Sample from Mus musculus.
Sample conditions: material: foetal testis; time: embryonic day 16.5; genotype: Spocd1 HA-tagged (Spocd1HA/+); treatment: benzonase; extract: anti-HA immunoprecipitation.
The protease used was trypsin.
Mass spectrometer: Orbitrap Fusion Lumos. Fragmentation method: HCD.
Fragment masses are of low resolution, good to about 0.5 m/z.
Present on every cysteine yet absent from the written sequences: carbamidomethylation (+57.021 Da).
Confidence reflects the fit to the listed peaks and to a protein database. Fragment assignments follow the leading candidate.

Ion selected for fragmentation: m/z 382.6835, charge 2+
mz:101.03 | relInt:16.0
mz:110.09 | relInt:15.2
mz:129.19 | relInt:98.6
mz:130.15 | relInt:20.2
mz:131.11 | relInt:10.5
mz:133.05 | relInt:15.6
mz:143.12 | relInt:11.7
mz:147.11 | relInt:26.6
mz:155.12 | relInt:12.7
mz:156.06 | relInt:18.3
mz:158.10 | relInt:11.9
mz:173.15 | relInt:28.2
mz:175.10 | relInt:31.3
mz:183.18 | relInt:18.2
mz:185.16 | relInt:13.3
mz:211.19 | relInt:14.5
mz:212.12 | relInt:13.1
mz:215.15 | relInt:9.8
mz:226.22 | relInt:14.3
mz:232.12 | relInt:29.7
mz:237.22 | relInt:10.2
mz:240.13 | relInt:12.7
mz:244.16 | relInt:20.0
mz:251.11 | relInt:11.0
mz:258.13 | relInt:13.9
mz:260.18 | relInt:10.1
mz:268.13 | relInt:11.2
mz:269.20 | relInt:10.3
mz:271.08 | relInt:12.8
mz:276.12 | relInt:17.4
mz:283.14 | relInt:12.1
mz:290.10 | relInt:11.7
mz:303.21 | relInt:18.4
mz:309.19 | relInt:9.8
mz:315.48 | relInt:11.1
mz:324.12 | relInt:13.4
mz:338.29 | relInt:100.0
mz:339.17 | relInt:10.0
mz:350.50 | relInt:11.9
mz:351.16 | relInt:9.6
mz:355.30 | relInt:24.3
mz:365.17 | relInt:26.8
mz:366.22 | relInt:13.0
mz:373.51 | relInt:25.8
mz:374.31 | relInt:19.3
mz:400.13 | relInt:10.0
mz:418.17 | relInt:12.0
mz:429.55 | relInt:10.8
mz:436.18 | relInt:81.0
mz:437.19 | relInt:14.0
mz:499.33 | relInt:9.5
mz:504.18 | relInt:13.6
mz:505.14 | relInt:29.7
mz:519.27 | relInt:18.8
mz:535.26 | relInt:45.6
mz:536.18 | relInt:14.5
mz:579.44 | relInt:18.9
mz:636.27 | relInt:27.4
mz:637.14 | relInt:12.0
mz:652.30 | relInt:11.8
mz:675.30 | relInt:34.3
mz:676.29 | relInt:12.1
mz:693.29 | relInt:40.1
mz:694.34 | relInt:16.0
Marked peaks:
101.03,a2
129.19,b2 or y1-H2O
147.11,y1
258.13,y2-H2O
276.12,y2
338.29,y6-H2O 2+
418.17,y3-H2O
436.18,y3
437.19,y3 M+1
535.26,y4
536.18,y4 M+1
636.27,y5
637.14,y5 M+1
693.29,y6
694.34,y6 M+1
Likeliest peptide: AGTVCEK (prob. 99%)
Mods: only the fixed ones; Calculated mass: 763.3534 Da; Error: -1.3 ppm; Share of listed intensity explained: 41%; Bonds covered: 6 of 6; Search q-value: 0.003; Source protein: Agrin (Agrn, A2ASQ1); Residues: 1244-1250; Residues whose order the peaks leave open: none